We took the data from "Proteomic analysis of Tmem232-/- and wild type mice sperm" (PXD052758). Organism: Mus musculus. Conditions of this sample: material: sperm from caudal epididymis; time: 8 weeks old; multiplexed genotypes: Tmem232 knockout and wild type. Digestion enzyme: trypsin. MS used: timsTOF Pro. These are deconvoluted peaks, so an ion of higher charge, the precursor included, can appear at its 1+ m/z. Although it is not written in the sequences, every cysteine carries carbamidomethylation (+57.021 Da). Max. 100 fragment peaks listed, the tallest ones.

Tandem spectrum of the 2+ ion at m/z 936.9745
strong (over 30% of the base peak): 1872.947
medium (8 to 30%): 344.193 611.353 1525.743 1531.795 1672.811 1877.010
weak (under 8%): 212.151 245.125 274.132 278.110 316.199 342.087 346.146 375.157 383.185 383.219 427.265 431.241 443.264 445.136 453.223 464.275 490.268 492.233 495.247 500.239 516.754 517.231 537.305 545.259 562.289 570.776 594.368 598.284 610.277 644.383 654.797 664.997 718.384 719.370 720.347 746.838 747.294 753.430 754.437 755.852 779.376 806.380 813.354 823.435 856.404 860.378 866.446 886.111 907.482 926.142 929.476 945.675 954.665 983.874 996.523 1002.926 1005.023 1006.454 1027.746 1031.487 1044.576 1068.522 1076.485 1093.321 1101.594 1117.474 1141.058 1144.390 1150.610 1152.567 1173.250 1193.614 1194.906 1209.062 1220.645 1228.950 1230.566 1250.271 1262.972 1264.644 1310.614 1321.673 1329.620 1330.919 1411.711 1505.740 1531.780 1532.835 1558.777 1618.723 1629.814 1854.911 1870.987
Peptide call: SLFPVVLEQLDDYNAK, carrying a sodium ion in place of a proton (+21.982 Da) at an undetermined site (40%); or other (60%)
Measured neutral mass: 1871.934 Da
Ion assignments:
- 1525.74: y13
- 1672.81: y14
- 610.28: y5
- 1117.47: y9
- 1230.57: y10
- 495.25: y4
- 996.52: b9-NH3
- 747.29: y6
- 1329.62: y11
- 860.38: y7